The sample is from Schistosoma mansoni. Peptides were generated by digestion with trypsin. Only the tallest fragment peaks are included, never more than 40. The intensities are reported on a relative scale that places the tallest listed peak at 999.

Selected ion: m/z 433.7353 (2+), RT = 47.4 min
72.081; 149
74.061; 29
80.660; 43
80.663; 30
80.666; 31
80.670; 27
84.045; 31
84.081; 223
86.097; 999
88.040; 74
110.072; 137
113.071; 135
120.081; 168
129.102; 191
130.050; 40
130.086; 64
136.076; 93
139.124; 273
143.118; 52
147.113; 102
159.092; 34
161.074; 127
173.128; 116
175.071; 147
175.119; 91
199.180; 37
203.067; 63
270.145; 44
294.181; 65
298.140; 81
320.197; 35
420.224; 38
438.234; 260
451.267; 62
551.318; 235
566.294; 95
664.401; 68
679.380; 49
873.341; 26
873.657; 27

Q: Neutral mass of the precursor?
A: 865.456 Da, from (m/z − 1.00728) × 2.

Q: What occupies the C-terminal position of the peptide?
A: Lysine [K].

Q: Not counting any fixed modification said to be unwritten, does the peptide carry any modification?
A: No modification to report.

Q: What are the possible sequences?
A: DSLIGSFK - high, 99%

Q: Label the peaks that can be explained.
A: y1 147.113 | y2 294.181 | y4 438.234 | y5 551.318 | y6 664.401 | b2 203.067 | y1-18 129.102 | y1-17 130.086 | y4-18 420.224 | b3-18 298.140 | a1 88.040 | a2 175.071 | K-17 immonium 84.081 | L/I immonium 86.097 | F immonium 120.081

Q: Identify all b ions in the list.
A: b2.

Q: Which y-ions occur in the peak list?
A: y1, y2, y4, y5 and y6.

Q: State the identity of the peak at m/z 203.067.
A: The peak at m/z 203.067 is the ion b2, which here means the first 2 residues (DS), charge 1+.